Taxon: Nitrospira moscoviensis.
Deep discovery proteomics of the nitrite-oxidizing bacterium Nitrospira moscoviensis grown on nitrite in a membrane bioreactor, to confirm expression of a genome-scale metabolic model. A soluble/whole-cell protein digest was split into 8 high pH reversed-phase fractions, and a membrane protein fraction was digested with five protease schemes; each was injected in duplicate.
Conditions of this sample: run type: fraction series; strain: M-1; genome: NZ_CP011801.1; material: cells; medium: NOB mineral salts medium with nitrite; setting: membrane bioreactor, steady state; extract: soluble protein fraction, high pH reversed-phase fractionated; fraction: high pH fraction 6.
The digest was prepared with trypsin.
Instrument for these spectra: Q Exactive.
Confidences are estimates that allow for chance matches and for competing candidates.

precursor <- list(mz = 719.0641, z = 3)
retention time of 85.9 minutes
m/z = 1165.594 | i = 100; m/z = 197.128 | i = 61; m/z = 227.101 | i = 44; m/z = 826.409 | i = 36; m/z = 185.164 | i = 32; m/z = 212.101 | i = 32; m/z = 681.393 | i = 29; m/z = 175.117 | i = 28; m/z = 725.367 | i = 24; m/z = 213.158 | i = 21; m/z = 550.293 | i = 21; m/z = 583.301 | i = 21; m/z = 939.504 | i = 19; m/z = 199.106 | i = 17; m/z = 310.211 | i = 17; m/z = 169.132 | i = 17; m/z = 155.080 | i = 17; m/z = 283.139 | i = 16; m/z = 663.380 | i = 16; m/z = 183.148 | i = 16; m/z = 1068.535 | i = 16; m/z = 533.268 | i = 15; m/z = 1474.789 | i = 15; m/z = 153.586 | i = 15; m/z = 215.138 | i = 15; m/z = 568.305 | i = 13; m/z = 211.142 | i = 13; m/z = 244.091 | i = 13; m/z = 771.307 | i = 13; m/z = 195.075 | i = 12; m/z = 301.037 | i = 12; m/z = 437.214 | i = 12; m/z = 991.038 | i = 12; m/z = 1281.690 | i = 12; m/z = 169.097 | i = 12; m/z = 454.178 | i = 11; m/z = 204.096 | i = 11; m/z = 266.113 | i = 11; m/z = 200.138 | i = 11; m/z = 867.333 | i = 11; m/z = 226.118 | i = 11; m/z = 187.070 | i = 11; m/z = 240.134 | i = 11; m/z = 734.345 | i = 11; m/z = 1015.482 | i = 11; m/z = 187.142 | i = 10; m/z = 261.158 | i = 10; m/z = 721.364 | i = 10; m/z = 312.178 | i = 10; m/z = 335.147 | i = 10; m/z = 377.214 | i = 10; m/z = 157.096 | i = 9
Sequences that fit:
1) NPAATLIPVIPEITGNIEHR 99%
Chemical formula: C96H159N27O29
Calculated monoisotopic mass: 2154.1797 Da
Backbone bonds with an ion: 11 of 19
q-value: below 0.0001
Measured neutral mass: 2154.170 Da
Order not shown by the fragments: N1-P2, A4-L6, P8-I10, G15-E18
Fragment annotation: 175.117: y1+, 312.178: y2+, 725.367: y6+, 826.409: y7+, 939.504: y8+, 1068.535: y9+, 1165.594: y10+, 583.301: y10++, 1474.789: y13+, 212.101: b2+, 283.139: b3+, 568.305: b6+, 681.393: b7+, 991.038: b19++, 195.075: b2-NH3+, 266.113: b3-NH3+, 437.214: b5-H2O+, 550.293: b6-H2O+, 663.380: b7-H2O+, 169.097: int(PA), 169.132: int(PV-CO), 183.148: int(IP-CO), 185.164: int(VI-CO), 187.142: int(TL-CO), 197.128: int(PV), 199.106: int(PE-CO), 211.142: int(IP), 213.158: int(VI), 215.138: int(TL), 227.101: int(PE), 240.134: int(PAA), 310.211: int(IPV)